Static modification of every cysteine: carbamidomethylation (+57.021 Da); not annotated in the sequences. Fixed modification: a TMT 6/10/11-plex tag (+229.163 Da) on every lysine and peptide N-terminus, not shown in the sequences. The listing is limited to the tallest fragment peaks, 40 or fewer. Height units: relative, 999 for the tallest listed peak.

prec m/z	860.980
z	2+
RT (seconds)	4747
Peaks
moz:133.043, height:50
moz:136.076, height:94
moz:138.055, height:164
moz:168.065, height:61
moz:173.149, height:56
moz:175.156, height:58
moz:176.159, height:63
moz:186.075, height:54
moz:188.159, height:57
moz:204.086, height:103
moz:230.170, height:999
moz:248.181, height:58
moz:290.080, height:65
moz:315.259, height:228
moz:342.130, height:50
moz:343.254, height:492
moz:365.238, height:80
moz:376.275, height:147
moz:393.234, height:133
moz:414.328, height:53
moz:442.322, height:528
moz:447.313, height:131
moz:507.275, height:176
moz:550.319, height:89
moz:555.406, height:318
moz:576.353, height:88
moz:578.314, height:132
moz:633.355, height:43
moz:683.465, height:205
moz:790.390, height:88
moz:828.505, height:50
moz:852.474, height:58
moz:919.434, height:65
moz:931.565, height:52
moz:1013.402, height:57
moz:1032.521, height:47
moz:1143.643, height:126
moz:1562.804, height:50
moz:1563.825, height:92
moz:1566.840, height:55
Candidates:
1. YNAPDELIEAK	99%
Modifications: only the fixed ones; Molecular formula: C72[13C]8H127N15[15N]2O24; Calculated mass: 1719.9449 Da; Explained intensity: 45%
Matched peaks: 376.275 y1, 447.313 y2, 576.353 y3, 931.565 y6, 1143.643 y8, 393.234 b1, 507.275 b2, 578.314 b3, 790.390 b5, 919.434 b6, 1032.521 b7, 365.238 a1, 550.319 a3, 342.130 internal PDE, 136.076 immonium Y, 230.170 intact tag

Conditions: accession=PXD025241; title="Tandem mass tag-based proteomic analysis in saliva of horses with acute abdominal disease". The sample was sourced from Equus caballus. The study asks how the salivary proteome of horses changes with acute abdominal disease, to find possible biomarkers. Saliva from diseased horses and healthy horses was labelled with TMT 6-plex and run in multiplexed sets, each containing a pooled internal standard. Sample conditions: material: saliva; mixed conditions: acute abdominal disease and healthy horses with pooled internal standard. The protease used was trypsin. Source instrument: Q Exactive Plus.